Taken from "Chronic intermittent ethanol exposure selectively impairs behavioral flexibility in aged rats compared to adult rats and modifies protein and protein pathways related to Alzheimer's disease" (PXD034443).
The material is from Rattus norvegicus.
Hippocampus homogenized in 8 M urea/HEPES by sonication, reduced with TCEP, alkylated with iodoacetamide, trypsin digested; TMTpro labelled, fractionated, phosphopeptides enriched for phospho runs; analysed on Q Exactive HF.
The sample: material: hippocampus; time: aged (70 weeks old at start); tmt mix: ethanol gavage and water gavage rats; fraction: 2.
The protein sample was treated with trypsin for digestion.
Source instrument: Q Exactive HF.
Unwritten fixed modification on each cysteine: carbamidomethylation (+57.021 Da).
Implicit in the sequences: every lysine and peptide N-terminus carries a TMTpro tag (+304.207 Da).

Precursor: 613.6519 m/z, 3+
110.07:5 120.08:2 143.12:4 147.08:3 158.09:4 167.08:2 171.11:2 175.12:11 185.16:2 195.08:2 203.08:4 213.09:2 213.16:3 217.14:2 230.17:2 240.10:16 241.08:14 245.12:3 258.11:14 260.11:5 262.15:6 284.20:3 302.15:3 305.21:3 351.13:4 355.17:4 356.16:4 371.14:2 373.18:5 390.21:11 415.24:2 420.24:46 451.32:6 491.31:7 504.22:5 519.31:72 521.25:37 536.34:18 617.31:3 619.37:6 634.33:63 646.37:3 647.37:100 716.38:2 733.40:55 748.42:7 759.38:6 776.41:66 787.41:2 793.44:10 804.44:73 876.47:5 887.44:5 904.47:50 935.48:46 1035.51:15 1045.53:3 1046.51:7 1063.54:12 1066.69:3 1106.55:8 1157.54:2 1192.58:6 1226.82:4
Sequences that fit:
* DVQEQMAVLMQSR (0.99)
Modifications: only the fixed ones
Elemental formula: C70[13C]7H132N20[15N]2O25S2
Theoretical neutral mass: 1837.9351 Da
Error: -0.7 ppm
Explained intensity: 90%
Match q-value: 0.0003
Protein: Rab GTPase-binding effector protein 1 (Rabep1, O35550)
Protein's organism: Rattus norvegicus
Assignments: 175.12 -> y1 +R; 262.15 -> y2 +S; 390.21 -> y3 +Q; 521.25 -> y4 +M; 634.33 -> y5 +L; 733.40 -> y6 +V; 804.44 -> y7 +A; 935.48 -> y8 +M; 1063.54 -> y9 +Q; 1192.58 -> y10 +E; 420.24 -> b1 +D; 519.31 -> b2 +V; 647.37 -> b3 +Q; 776.41 -> b4 +E; 904.47 -> b5 +Q; 1035.51 -> b6 +M; 1106.55 -> b7 +A; 158.09 -> y1-NH3; 245.12 -> y2-NH3; 373.18 -> y3-NH3; 504.22 -> y4-NH3; 617.31 -> y5-NH3; 716.38 -> y6-NH3; 787.41 -> y7-NH3; 1045.53 -> y9-H2O; 1046.51 -> y9-NH3; 759.38 -> b4-NH3; 887.44 -> b5-NH3; 491.31 -> a2; 619.37 -> a3; 748.42 -> a4; 876.47 -> a5; 143.12 -> int AV-CO; 171.11 -> int AV; 185.16 -> int VL-CO; 203.08 -> int MA; 213.16 -> int VL; 240.10 -> int QE-H2O; 258.11 -> int QE; 260.11 -> int QM; 284.20 -> int AVL; 302.15 -> int MAV; 415.24 -> int MAVL; 305.21 -> intact tag